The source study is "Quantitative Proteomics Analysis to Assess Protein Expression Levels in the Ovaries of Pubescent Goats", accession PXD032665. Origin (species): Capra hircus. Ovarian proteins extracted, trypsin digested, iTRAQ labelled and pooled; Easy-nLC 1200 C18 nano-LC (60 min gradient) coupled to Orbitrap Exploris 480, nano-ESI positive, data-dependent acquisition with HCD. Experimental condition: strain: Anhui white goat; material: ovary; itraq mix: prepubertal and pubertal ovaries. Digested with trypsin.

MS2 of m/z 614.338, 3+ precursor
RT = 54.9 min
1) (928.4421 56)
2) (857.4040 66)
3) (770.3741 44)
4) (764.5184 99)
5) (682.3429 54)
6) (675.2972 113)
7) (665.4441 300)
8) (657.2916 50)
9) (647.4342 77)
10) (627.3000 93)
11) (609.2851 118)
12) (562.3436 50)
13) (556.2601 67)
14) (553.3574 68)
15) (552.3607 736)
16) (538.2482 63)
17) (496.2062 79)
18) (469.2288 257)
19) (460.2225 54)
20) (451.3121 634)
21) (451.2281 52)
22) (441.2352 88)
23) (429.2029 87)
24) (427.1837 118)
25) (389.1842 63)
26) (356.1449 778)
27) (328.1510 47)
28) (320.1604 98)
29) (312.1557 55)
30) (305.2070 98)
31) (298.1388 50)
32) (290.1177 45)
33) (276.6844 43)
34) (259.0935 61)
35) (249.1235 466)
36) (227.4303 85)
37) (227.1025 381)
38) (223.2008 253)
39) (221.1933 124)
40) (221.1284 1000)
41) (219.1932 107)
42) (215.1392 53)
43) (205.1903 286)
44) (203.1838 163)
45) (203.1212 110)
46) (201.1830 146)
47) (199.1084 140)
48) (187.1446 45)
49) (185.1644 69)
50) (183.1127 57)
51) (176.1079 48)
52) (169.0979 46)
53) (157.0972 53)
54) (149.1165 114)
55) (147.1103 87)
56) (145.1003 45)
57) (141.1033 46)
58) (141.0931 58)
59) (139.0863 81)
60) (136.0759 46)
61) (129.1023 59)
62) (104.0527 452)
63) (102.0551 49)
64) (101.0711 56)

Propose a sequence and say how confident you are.
1. TFAPEEISAMVLTK[iTRAQ8plex] - secure

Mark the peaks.
102.06 (immonium E); 104.05 (immonium M); 141.10 (int AP-CO); 169.10 (int AP); 187.14 (int LT-CO); 199.11 (int PE-CO); 215.14 (int LT); 221.13 (a2); 227.10 (int PE); 249.12 (b2); 259.09 (int EE); 276.68 (y2^2+); 290.12 (int SAM); 298.14 (int APE); 320.16 (b3); 356.14 (int PEE); 389.18 (int SAMV); 427.18 (int APEE); 451.31 (y1); 469.23 (int PEEI); 552.36 (y2); 556.26 (int PEEIS); 627.30 (int PEEISA); 647.43 (y3-H2O); 657.29 (b6-H2O); 665.44 (y3); 675.30 (b6); 764.52 (y4); 770.37 (b7-H2O); 857.40 (b8-H2O); 928.44 (b9-H2O)

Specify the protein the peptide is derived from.
Endoplasmic reticulum chaperone BIP (HSPA5, A0A8C2RB60), residues 140 to 153.